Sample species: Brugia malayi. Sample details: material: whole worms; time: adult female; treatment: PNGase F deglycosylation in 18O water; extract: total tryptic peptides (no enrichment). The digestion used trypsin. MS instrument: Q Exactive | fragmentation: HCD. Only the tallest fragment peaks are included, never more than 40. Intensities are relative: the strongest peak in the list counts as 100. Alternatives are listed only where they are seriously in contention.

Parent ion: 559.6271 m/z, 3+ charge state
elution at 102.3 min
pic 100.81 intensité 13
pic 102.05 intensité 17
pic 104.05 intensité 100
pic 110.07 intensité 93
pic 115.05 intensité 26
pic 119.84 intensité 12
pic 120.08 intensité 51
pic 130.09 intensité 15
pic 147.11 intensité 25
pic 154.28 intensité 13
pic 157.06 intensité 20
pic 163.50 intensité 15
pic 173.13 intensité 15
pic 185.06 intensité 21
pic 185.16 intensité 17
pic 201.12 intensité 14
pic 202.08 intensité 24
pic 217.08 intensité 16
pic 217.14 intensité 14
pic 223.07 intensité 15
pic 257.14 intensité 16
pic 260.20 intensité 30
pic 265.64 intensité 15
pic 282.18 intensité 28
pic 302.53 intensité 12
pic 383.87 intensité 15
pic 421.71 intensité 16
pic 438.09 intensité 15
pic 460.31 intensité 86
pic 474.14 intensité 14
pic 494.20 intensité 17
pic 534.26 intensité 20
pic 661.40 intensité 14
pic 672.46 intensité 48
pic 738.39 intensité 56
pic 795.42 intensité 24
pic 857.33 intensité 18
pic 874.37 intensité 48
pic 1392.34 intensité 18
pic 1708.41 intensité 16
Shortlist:
  SNATHFSEMLVSLLK (confident)
Formula: C74H121N19O23S
Theoretical neutral mass: 1675.8603 Da
Precursor mass error: -0.5 ppm
Share of listed intensity explained: 68%
Source protein: BMA-EIF-3.J (Bma-eif-3.J, A0A0H5SIV7)
Protein positions: 122-136
Protein's organism: Brugia malayi
Observed mass: 1675.859 Da
Labelled peaks: 102.05 is imm(E) | 104.05 is imm(M) | 110.07 is imm(H) | 120.08 is imm(F) | 130.09 is y1-NH3+ | 147.11 is y1+ | 173.13 is SL-CO internal | 185.06 is b2-NH3+ | 201.12 is SL internal | 202.08 is b2+ | 217.08 is SE internal | 260.20 is y2+ | 460.31 is y4+ | 494.20 is b5-NH3+ | 672.46 is y6+ | 738.39 is y13++ | 795.42 is y14++ | 857.33 is b8-NH3+ | 874.37 is b8+